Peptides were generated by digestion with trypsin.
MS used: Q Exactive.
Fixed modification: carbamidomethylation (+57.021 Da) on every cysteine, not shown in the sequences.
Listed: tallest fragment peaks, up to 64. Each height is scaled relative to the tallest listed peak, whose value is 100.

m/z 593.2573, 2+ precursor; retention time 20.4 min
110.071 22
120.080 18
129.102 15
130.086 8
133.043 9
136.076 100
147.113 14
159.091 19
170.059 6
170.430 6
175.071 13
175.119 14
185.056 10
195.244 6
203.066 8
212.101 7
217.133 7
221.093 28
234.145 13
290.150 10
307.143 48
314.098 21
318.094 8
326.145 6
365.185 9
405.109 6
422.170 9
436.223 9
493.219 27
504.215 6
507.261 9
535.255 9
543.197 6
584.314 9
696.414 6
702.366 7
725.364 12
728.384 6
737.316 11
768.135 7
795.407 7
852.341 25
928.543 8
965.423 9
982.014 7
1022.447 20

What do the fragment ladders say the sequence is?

The precursor ion at m/z 593.2573 carries charge 2+, so its neutral mass is 1184.500 Da.

Here is the y series, read from the C-terminus and starting from water plus a proton (19.018):
y1 147.113: +128.095 = K
y2 307.143: +160.030 = C(+57.02)
y3 422.170: +115.027 = maybe D
y4 535.255: +113.085 = L/I
y6 737.316: +202.061 = a mass that would fit A + M, or D + S
y7 852.341: +115.025 = D
y8 965.423: +113.082 = L/I
y9 1022.447: +57.024 = G
MH+ minus the last y ion: 163.06 = Y

Together the steps give YGLD<202.061>L<115.027>CK, with each open stretch written as its mass. L is written for L/I.

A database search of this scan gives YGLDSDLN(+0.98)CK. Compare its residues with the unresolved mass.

SD accounts for the 202.061 gap (calc. 202.059).
N(+0.98) accounts for the 115.027 gap (calc. 115.027).
Whole peptide: calculated 1184.502 Da, measured 1184.500.

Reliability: 0.99
Peaks accounted for: 136.076: immonium Y; 307.143: y2; 221.093: b2; 852.341: y7; 1022.447: y9; 129.102: y1-H2O; 147.113: y1; 175.071: DS-CO internal; 737.316: y6; 185.056: DS-H2O internal; 422.170: y3; 965.423: y8; 535.255: y4; 133.043: immonium C(cam); 130.086: y1-NH3; 203.066: DS internal; 318.094: DSD internal